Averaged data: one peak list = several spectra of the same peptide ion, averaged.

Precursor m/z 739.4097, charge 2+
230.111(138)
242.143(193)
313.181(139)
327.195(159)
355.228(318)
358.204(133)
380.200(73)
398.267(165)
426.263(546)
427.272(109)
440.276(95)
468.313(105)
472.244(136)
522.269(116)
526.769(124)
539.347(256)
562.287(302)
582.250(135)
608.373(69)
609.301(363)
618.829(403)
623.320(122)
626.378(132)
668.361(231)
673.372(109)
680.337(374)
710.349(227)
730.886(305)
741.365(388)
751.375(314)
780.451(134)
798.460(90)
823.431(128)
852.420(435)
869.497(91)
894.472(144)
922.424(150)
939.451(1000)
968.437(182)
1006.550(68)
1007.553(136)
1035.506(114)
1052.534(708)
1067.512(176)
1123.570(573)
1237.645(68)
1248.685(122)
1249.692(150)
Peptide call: AAVLALSTAAHNKPN
P(correct): 99%
Elemental formula: C64H108N20O20
Matched intensity: 78%
Bond coverage: 13 of 14
Fragment annotation:
230.111(138) [y2]
242.143(193) [b3]
313.181(139) [none]
327.195(159) [none]
355.228(318) [b4]
358.204(133) [y3]
380.200(73) [int HNK]
398.267(165) [a5]
426.263(546) [b5]
427.272(109) [b5 isotope]
440.276(95) [none]
468.313(105) [none]
472.244(136) [y4]
522.269(116) [none]
526.769(124) [y10 2+]
539.347(256) [b6]
562.287(302) [y11 2+]
582.250(135) [none]
608.373(69) [b7-H2O]
609.301(363) [y5]
618.829(403) [y12 2+]
623.320(122) [none]
626.378(132) [b7]
668.361(231) [y13 2+]
673.372(109) [b14 2+]
680.337(374) [y6]
710.349(227) [none]
730.886(305) [parent-NH3 2+]
741.365(388) [none]
751.375(314) [y7]
780.451(134) [b9-H2O]
798.460(90) [b9]
823.431(128) [none]
852.420(435) [y8]
869.497(91) [b10]
894.472(144) [none]
922.424(150) [y9-NH3]
939.451(1000) [y9]
968.437(182) [none]
1006.550(68) [b11]
1007.553(136) [none]
1035.506(114) [y10-NH3]
1052.534(708) [y10]
1067.512(176) [none]
1123.570(573) [y11]
1237.645(68) [none]
1248.685(122) [b13]
1249.692(150) [b13 isotope]

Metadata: Organism: Zea mays. Fragmented by CID.